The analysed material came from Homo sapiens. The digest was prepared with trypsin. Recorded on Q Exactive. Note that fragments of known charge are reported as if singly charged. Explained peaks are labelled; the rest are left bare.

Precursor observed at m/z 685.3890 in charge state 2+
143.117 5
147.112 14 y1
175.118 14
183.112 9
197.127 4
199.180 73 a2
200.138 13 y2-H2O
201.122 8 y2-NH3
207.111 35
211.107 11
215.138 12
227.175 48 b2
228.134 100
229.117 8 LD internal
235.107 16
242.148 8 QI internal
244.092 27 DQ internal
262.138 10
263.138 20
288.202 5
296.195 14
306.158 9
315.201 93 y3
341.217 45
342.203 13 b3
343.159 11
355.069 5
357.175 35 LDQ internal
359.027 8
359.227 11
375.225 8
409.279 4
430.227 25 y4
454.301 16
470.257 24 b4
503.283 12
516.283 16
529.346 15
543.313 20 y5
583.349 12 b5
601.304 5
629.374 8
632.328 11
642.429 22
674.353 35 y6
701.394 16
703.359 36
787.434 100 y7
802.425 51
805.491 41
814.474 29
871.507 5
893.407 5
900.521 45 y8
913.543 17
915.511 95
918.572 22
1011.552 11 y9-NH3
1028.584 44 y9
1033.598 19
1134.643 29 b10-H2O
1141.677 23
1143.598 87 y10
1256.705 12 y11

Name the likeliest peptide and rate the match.
LLDQILMLDPAK
Match confidence: 99%